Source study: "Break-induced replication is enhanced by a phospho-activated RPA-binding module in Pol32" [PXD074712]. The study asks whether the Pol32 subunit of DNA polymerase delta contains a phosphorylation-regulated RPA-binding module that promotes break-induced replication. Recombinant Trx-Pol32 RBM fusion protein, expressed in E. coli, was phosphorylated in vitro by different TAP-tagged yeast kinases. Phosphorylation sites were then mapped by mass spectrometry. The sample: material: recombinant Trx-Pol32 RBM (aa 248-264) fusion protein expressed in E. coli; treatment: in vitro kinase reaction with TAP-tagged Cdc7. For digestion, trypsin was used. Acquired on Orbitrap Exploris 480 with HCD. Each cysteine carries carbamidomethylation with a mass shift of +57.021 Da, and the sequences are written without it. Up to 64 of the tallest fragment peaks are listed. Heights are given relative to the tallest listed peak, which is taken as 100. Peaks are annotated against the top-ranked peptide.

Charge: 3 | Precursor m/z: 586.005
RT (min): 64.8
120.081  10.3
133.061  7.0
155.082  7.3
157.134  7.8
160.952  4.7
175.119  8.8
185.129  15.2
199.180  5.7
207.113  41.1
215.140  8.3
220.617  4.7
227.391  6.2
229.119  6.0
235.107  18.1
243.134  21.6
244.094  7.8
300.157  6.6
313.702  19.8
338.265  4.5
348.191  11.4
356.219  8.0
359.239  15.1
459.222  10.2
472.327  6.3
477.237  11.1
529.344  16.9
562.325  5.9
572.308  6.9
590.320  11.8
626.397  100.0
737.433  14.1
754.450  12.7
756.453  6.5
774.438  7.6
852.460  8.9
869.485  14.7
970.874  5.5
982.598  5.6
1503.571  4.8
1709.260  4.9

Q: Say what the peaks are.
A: 120.081 is imm F; 155.082 is internal-PG; 157.134 is internal-IA-CO; 175.119 is y1; 185.129 is internal-IA; 207.113 is a2; 215.140 is internal-LE-CO; 229.119 is internal-LD; 235.107 is b2; 243.134 is internal-LE; 244.094 is internal-DQ; 300.157 is internal-ALD; 313.702 is y6++; 348.191 is b3; 356.219 is internal-LEL; 359.239 is y3; 459.222 is b4-H2O; 472.327 is y4; 477.237 is b4; 529.344 is y5; 562.325 is a5; 572.308 is b5-H2O; 590.320 is b5; 626.397 is y6; 737.433 is y7-NH3; 754.450 is y7; 774.438 is b7; 852.460 is y8-NH3; 869.485 is y8

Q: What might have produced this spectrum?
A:
  SFLELIALDQPGLLAR	99%

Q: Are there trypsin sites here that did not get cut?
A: No missed sites.

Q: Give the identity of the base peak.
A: The ion at m/z 626.397 is y6, corresponding to the last 6 residues (PGLLAR), charge 1+.